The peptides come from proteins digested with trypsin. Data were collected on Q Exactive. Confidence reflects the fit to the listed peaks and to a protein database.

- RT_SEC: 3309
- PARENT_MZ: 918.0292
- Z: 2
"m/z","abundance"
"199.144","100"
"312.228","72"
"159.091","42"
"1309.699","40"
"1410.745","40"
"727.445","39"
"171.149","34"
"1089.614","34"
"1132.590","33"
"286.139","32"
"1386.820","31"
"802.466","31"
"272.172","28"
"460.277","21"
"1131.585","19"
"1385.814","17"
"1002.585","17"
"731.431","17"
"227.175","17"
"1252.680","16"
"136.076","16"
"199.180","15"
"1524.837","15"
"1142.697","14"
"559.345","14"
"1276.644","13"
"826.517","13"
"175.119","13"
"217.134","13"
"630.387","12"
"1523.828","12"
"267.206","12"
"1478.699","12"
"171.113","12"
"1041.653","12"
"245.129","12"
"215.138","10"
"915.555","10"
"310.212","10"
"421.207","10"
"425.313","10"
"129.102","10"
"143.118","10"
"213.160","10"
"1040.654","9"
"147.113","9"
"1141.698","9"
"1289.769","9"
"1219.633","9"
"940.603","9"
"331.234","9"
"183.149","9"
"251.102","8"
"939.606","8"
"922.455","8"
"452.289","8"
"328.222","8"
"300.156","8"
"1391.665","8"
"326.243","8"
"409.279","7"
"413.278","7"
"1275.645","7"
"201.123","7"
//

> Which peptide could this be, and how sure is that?
VVILTGYSSIATAVEAIK
Conf.: 0.99
Alternatives: -

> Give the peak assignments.
129.102 y1-H2O; 136.076 imm Y; 143.118 internal-AV-CO; 147.113 y1; 171.113 internal-AV; 171.149 a2; 199.144 b2; 199.180 internal-IL-CO; 201.123 internal-SI; 213.160 internal-VI; 215.138 internal-LT; 227.175 internal-IL; 251.102 internal-YS; 300.156 internal-AVE; 310.212 internal-ILT-H2O; 312.228 b3; 326.243 internal-VIL; 328.222 internal-ILT; 331.234 y3; 425.313 b4; 460.277 y4; 559.345 y5; 630.387 y6; 731.431 y7; 802.466 y8; 915.555 y9; 1002.585 y10; 1089.614 y11; 1252.680 y12; 1309.699 y13; 1410.745 y14; 1523.828 y15; 1524.837 y15 M+1

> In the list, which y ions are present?
y1, y3, y4, y5, y6, y7, y8, y9, y10, y11, y12, y13, y14 and y15.